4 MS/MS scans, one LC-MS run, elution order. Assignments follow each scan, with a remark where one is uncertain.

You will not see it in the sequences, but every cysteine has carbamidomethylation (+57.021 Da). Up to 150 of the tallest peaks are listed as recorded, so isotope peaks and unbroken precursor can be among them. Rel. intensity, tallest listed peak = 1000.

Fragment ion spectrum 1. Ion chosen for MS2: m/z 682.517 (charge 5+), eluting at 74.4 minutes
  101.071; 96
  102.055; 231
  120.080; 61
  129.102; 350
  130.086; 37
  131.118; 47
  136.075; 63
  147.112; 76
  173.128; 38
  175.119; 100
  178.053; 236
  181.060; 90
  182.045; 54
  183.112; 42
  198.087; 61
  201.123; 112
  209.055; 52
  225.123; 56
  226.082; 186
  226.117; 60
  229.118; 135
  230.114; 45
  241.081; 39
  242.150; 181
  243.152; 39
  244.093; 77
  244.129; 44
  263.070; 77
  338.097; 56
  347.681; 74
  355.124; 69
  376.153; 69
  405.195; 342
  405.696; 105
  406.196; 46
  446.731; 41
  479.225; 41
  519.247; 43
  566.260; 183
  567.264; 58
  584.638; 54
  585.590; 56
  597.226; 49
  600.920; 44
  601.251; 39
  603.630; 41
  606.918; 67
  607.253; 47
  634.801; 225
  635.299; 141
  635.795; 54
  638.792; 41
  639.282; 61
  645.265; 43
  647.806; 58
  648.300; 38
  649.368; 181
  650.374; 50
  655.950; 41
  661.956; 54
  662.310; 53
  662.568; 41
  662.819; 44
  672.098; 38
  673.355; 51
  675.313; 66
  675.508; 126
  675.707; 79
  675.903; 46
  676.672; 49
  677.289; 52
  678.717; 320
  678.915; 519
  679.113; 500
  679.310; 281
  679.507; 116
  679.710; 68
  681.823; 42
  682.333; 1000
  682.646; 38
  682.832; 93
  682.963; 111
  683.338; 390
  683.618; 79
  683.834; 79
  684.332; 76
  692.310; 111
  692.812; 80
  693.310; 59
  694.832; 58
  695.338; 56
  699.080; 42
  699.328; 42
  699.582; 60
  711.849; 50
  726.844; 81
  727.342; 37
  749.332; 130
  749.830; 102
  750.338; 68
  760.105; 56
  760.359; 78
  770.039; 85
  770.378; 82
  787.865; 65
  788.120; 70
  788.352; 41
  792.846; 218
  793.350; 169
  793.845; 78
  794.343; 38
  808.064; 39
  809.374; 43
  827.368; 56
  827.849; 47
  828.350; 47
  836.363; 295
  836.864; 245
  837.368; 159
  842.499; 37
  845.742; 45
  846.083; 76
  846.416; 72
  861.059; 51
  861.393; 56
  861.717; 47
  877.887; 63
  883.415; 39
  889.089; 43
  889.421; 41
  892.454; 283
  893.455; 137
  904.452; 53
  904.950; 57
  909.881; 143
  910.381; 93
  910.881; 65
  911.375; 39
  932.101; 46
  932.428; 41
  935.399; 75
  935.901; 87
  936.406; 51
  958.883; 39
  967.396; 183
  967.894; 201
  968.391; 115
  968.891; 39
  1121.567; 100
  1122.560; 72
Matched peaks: y1 (147.112) | y4 (479.225) | y5 (566.260) | y6++ (347.681) | y7 (809.374) | y7++ (405.195) | y9++ (519.247) | y11++ (647.806) | y12++ (711.849) | y16++ (904.452) | y20+++ (770.039) | y22+++ (845.742) | y1-H2O (129.102) | y1-NH3 (130.086) | y11-H2O++ (638.792) | y11-NH3++ (639.282) | b2-NH3 (226.082) | b3-NH3 (355.124) | b5-H2O (597.226) | a1 (101.071) | p-H2O^5 (678.717) | p-NH3^5 (678.915) | E immonium (102.055) | y7++ isotope (405.696) | y7++ 2nd isotope (406.196) | y5 isotope (567.264) | p-NH3^5 isotope (679.113) | p-NH3^5 2nd isotope (679.310) | p-NH3^5 3rd isotope (679.507) | y20+++ isotope (770.378) | y22+++ isotope (846.083) | y22+++ 2nd isotope (846.416) | y16++ isotope (904.950)
Proposed peptide: QNENEEENLDKEQTGNLKQELDDKSATCK isolated at M+1 (55%) / Q[+0.9840]NENEEENLDKEQTGNLKQELDDKSATCK (25%)

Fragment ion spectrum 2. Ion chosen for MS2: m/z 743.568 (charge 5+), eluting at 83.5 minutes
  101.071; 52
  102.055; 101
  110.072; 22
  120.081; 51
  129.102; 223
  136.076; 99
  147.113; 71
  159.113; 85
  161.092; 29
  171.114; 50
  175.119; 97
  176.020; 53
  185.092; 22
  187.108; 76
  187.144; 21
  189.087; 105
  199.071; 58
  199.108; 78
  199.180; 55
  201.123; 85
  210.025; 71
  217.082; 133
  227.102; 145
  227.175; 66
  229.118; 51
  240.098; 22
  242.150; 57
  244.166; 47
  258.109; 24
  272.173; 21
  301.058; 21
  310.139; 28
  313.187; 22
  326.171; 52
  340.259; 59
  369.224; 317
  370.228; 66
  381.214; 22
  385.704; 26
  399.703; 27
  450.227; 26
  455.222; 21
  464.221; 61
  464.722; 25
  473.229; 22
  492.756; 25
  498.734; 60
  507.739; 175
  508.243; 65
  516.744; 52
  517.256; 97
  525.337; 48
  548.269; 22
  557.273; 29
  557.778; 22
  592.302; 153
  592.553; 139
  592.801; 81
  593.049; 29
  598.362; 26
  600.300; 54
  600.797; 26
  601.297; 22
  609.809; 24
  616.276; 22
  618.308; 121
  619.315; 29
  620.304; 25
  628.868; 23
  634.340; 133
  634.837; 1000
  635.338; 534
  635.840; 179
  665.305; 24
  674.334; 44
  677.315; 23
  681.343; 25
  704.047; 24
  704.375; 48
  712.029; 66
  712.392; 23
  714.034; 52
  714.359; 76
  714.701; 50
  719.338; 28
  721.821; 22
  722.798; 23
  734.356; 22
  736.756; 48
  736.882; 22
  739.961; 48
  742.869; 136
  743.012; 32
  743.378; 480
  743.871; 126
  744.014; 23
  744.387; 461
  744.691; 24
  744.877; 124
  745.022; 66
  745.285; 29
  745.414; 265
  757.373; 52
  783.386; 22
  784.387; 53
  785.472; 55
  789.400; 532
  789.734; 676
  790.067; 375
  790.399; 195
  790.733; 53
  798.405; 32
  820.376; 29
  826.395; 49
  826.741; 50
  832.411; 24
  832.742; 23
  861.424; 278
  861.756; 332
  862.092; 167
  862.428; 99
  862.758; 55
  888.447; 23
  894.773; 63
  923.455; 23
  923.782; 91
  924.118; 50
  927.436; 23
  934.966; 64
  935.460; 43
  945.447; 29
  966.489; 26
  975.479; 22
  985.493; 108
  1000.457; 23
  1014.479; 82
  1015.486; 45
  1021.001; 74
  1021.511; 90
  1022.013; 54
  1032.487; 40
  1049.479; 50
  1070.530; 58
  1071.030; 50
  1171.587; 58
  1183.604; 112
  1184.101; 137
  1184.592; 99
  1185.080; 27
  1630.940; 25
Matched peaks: y1 (175.119) | y2 (272.173) | y3 (369.224) | y5 (598.362) | y8++ (492.756) | y9++ (557.273) | y15++ (934.966) | y16++ (985.493) | y17++ (1021.001) | y18++ (1070.530) | y18+++ (714.034) | y20++ (1183.604) | y20+++ (789.400) | y21+++ (832.411) | y22+++ (861.424) | y24+++ (923.455) | y25+++ (966.489) | b2 (189.087) | b5 (517.256) | b6 (618.308) | b9 (945.447) | b9++ (473.229) | b10 (1032.487) | b10++ (516.744) | y9-H2O++ (548.269) | y11-NH3++ (677.315) | b6-H2O (600.300) | b8-H2O (798.405) | b8-H2O++ (399.703) | b9-H2O (927.436) | b9-H2O++ (464.221) | b10-H2O (1014.479) | b10-H2O++ (507.739) | b13-H2O++ (665.305) | a2 (161.092) | p-NH3^5 (739.961) | int(PEV) (326.171) | Q immonium (101.071) | E immonium (102.055) | y3 isotope (370.228) | b9-H2O++ isotope (464.722) | b10-H2O++ isotope (508.243) | y9++ isotope (557.778) | b6 isotope (619.315) | y20+++ isotope (789.734) | y20+++ 2nd isotope (790.067) | y20+++ 3rd isotope (790.399) | y21+++ isotope (832.742) | y22+++ isotope (861.756) | y22+++ 2nd isotope (862.092) | y22+++ 3rd isotope (862.428) | y24+++ isotope (923.782) | y24+++ 2nd isotope (924.118) | y15++ isotope (935.460) | b10-H2O isotope (1015.486) | y17++ isotope (1021.511) | y17++ 2nd isotope (1022.013) | y18++ isotope (1071.030) | y20++ isotope (1184.101) | y20++ 2nd isotope (1184.592)
Proposed peptide: TSKAETPTESVSEPEVATKQELQEEEEQTKPPR isolated at M+1 (90%)
Order not fixed by the main ion series: T1-S2, K3-E5, P7-T8, P14-E15, K19-E24, E26-Q28, T29-K30

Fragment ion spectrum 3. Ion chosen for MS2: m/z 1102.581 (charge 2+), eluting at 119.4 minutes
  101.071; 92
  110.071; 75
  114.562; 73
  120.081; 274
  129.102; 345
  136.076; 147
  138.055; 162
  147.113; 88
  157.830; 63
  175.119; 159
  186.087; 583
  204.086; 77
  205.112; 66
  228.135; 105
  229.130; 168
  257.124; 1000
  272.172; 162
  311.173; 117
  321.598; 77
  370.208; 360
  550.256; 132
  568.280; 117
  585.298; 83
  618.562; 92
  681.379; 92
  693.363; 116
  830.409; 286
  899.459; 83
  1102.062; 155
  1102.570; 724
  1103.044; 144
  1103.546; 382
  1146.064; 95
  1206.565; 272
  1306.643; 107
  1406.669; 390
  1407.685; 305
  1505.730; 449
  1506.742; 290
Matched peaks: y1 (147.113) | y6 (693.363) | y7 (830.409) | b2 (186.087) | b3 (257.124) | b4 (370.208) | b6 (585.298) | y1-H2O (129.102) | b6-NH3 (568.280) | a3 (229.130) | int(LN) (228.135) | Q immonium (101.071) | H immonium (110.071) | F immonium (120.081) | Y immonium (136.076)
Proposed peptide: NAALNTIVTVYNVHGDQVFK isolated at M+1 (80%) / NAALNTIVTVYN[+0.9840]VHGDQVFK (10%)

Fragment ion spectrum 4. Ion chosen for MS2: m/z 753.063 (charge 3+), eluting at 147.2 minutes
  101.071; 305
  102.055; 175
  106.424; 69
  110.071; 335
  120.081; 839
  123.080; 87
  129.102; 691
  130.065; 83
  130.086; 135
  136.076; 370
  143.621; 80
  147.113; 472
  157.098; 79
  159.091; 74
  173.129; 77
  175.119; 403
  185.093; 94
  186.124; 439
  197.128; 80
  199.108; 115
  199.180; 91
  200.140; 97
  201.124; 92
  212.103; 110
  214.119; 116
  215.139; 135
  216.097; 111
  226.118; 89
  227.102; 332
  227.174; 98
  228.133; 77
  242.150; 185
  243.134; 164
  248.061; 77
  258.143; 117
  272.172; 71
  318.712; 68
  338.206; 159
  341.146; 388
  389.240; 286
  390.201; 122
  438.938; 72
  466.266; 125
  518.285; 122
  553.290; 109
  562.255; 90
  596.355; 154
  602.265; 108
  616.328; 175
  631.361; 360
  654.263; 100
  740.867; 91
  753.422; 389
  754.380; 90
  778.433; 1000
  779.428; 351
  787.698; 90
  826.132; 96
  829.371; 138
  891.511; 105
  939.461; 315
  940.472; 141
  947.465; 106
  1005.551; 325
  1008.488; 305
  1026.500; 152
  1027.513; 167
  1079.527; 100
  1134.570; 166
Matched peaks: y1 (147.113) | y3 (389.240) | y4 (518.285) | y5 (631.361) | y6 (778.433) | y7 (891.511) | y8 (1005.551) | y10++ (616.328) | b3 (338.206) | b4 (466.266) | b5 (553.290) | b8 (939.461) | b9 (1026.500) | y1-H2O (129.102) | y1-NH3 (130.086) | y2-H2O (258.143) | y2-NH3++ (130.065) | b9-H2O (1008.488) | a2 (197.128) | int(SP-CO) (157.098) | int(SP) (185.093) | int(PE-CO) (199.108) | int(LL-CO) (199.180) | int(NL-CO) (200.140) | int(LE-CO) (215.139) | int(QS) (216.097) | int(PE) (227.102) | int(LL) (227.174) | int(NL) (228.133) | int(LQ) (242.150) | int(LE) (243.134) | int(PEN) (341.146) | int(FLE) (390.201) | Q immonium (101.071) | E immonium (102.055) | F immonium (120.081) | b8 isotope (940.472)
Proposed peptide: [-17.0265]-QLLQSKEESPENLFLELEK (99%)
Order not fixed by the main ion series: Q1-L3, K6-E8, P10-E11, L17-E18

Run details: This sample is of Homo sapiens origin. Sample details: strain: primary erythroid progenitor (CFU-E) cells; material: whole cell lysate; clinical group: healthy donor; treatment: unstimulated, growth factor deprived; method: label-free LC-MS/MS, Q Exactive. Digested with trypsin. Which fragmentation method? HCD.